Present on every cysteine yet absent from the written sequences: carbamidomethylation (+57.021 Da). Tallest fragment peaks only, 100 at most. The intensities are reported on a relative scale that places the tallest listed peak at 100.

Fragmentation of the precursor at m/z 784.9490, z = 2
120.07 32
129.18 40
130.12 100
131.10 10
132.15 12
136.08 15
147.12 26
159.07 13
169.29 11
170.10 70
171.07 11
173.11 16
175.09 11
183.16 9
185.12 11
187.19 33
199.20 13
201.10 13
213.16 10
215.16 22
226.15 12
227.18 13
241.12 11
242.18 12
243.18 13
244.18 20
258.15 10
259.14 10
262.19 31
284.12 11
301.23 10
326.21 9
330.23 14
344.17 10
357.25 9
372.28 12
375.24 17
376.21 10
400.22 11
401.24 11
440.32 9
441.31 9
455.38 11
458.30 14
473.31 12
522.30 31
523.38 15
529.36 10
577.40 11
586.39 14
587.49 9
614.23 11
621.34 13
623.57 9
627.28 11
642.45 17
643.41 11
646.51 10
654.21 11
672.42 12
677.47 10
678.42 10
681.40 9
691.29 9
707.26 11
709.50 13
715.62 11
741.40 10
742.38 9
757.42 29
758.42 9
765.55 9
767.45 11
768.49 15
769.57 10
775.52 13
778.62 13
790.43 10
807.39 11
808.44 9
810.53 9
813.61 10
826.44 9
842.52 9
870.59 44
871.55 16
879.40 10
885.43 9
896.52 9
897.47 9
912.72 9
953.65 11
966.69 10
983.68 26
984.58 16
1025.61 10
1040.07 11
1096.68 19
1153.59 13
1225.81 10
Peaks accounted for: 147.12 = y1; 244.18 = y2; 400.22 = y3; 529.36 = y4; 642.45 = y5; 757.42 = y6; 870.59 = y7; 983.68 = y8; 1096.68 = y9; 1225.81 = y10; 215.16 = b2; 344.17 = b3; 473.31 = b4; 586.39 = b5; 129.18 = y1-18; 130.12 = y1-17; 226.15 = y2-18; 227.18 = y2-17; 326.21 = b3-18; 681.40 = b6-18; 187.19 = a2; 758.42 = y6+i; 871.55 = y7+i; 984.58 = y8+i
Assignment: TLEELLLDIERPK [99%]
Modified residues: none | Calculated monoisotopic mass: 1567.8821 Da | Share of listed intensity explained: 35% | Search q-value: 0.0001 | Source protein: Dystrophin (A0A913YBN7) | Position in protein: 603-615 | Species: Exaiptasia diaphana | Measured neutral mass: 1567.883 Da

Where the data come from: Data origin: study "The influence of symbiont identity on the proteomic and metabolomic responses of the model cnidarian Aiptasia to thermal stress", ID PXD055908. The sample material stems from Exaiptasia diaphana. The sample: material: host tissue fraction (symbionts removed). The digesting enzyme was trypsin. The measurements used Orbitrap Fusion Lumos as the mass spectrometer and HCD for fragmentation. Expect fragment mass errors of up to 0.5 m/z.